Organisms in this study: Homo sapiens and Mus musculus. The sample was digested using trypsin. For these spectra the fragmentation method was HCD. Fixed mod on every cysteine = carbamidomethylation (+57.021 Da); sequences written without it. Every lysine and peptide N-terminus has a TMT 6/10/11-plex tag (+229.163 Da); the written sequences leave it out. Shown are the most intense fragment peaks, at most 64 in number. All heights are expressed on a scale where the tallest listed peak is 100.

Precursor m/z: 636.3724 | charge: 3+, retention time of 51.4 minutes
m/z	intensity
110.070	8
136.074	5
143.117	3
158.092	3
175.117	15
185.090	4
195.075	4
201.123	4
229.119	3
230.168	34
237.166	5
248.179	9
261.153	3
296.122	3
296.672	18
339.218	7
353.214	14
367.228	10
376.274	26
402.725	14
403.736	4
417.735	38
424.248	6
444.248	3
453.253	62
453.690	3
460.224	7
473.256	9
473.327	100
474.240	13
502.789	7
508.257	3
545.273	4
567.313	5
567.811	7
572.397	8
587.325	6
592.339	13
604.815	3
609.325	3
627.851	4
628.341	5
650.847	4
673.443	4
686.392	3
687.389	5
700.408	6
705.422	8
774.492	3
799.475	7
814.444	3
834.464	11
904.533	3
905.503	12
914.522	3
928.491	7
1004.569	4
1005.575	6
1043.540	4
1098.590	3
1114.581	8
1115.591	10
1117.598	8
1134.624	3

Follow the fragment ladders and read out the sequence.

Precursor record: m/z 636.3724 | charge 3+ | neutral mass 1906.095 Da.

Beginning at water plus a proton (19.018), read the y ions from the C-terminus:
y1 376.274: +357.256 = K(+229.16)
y2 473.327: +97.053 = P
y3 572.397: +99.070 = V
y4 673.443: +101.046 = T
y5 774.492: +101.049 = T
Difference between MH+ and the last y ion: 1132.61 = an unread stretch

Here is the b series, read from the N-terminus and starting from a proton (1.007):
b1 367.228: +366.221 = H with the terminal +229.16
b2 424.248: +57.020 = G
b4 592.339: +168.091 = possibly A + P (order not shown)
b5 705.422: +113.083 = L/I
b6 834.464: +129.042 = E
b7 905.503: +71.039 = A
b8 1004.569: +99.066 = V

Given the precursor mass, the b ion at 1004.569 and the y ion at 774.492 break bonds that are 129.05 apart: E

So far the sequence reads HG[168.091 Da]LEAVETTVPK, with masses in place of the unread parts. Any L could be I.

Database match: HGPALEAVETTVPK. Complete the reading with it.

Gap 168.091 -> PA (168.090)
The peptide's calculated mass is 1906.093 Da.

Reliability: 0.99
Assigned peaks: 110.070 is imm H; 201.123 is int(TV); 229.119 is int(VE); 230.168 is cleaved tag; 237.166 is y2++; 261.153 is b3++; 296.672 is b4++; 353.214 is b5++; 367.228 is b1+; 376.274 is y1+; 417.735 is b6++; 424.248 is b2+; 444.248 is b7-H2O++; 453.253 is b7++; 473.327 is y2+; 502.789 is b8++; 567.313 is b9++; 572.397 is y3+; 592.339 is b4+; 673.443 is y4+; 705.422 is b5+; 774.492 is y5+; 834.464 is b6+; 905.503 is b7+; 1004.569 is b8+; 1115.591 is b9-H2O+